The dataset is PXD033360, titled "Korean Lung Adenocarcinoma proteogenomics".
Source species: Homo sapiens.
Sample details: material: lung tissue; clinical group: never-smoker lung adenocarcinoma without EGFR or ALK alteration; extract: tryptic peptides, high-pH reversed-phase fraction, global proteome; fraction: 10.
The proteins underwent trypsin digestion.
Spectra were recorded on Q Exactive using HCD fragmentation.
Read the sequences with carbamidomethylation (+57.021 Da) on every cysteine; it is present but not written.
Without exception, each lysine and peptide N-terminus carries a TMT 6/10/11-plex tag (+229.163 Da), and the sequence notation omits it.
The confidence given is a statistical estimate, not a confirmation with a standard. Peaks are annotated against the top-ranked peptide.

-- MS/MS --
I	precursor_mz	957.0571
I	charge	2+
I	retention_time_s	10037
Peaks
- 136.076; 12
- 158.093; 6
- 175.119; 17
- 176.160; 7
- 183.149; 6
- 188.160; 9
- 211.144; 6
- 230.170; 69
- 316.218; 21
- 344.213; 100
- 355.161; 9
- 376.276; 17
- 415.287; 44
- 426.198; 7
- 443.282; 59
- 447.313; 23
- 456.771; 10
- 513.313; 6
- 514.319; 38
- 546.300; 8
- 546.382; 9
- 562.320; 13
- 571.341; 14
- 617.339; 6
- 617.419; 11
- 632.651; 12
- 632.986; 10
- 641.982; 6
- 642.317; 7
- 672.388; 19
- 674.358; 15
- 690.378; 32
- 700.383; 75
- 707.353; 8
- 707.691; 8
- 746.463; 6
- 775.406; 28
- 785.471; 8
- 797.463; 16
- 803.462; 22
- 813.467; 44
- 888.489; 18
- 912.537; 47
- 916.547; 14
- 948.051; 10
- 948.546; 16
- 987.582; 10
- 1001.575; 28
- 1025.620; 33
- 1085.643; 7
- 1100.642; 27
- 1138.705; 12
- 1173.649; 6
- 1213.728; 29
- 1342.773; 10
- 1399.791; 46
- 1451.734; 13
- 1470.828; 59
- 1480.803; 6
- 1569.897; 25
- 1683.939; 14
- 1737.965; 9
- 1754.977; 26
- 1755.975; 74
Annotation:
m/z 158.093: y1-NH3
m/z 175.119: y1
m/z 230.170: intact tag
m/z 316.218: a1
m/z 344.213: b1
m/z 415.287: a2
m/z 443.282: b2
m/z 514.319: b3
m/z 546.300: y6
m/z 571.341: b4
m/z 617.339: y7
m/z 672.388: a5
m/z 674.358: y8
m/z 700.383: b5
m/z 775.406: y9
m/z 785.471: a6
m/z 813.467: b6
m/z 888.489: y10
m/z 912.537: b7
m/z 948.051: precursor-H2O++
m/z 948.546: precursor-NH3++
m/z 1001.575: y11
m/z 1025.620: b8
m/z 1100.642: y12
m/z 1138.705: b9
m/z 1213.728: y13
m/z 1342.773: y14
m/z 1399.791: y15
m/z 1470.828: y16
m/z 1569.897: y17
Candidates, best first:
* NVAGEIVLITGAGSGLGR	confident, 99%
Formula: C80[13C]4H146N23[15N]O26; Calculated mass: 1912.0945 Da; Mass error: +2.7 ppm; Intensity explained: 67%; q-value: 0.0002; Source protein: Epidermal retinol dehydrogenase 2 (SDR16C5, Q8N3Y7); Residues the ladder does not order: G13-G17